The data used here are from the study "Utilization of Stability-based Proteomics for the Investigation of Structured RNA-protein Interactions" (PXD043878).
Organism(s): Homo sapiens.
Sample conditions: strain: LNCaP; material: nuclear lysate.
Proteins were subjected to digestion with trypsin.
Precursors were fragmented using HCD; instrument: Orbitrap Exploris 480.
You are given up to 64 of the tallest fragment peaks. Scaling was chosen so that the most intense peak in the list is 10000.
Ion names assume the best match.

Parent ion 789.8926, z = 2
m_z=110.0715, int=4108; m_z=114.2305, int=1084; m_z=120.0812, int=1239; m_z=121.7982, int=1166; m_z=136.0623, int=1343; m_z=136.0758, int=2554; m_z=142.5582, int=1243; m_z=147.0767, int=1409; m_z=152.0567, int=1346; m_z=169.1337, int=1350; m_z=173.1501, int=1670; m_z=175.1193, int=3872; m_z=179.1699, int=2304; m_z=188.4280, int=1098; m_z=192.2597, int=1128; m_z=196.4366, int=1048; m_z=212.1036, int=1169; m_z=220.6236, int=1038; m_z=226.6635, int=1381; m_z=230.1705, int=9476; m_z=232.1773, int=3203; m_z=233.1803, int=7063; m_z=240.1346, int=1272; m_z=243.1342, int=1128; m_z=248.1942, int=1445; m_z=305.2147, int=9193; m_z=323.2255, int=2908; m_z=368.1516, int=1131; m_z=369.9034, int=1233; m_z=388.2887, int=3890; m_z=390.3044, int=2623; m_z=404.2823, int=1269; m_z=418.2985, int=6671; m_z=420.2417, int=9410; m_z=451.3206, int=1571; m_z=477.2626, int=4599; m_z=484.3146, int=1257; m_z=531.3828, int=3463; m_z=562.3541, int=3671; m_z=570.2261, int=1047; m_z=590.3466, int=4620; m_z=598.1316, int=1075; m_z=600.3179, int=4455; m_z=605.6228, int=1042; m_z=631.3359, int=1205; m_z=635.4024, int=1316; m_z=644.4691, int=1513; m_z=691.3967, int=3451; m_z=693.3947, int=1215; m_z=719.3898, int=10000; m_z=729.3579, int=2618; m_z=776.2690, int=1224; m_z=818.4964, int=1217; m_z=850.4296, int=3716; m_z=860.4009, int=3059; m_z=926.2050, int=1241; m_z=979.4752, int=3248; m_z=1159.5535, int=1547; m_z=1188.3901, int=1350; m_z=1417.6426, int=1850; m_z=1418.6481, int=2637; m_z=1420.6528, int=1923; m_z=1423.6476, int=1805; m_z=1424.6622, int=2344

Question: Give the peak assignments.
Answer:
* 600.3179 = y(2) +K(+304.21)C(+45.99)
* 729.3579 = y(3) +E
* 860.4009 = y(4) +M
* 1159.5535 = y(7) +GLE
* 420.2417 = b(1) +(+304.21)-D
* 477.2626 = b(2) +G
* 590.3466 = b(3) +L
* 719.3898 = b(4) +E
* 850.4296 = b(5) +M
* 979.4752 = b(6) +E
* 562.3541 = a(3)
* 691.3967 = a(4)
* 693.3947 = int. MEK(+304.21)
* 305.2147 = whole tag

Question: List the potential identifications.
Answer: (+304.21)-DGLEMEK(+304.21)C(+45.99) - firm, 99%

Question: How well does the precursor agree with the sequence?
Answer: The calculated m/z is 789.8947, so the error is -2.7 ppm.

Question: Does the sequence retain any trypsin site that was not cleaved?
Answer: The count is 1, after K7.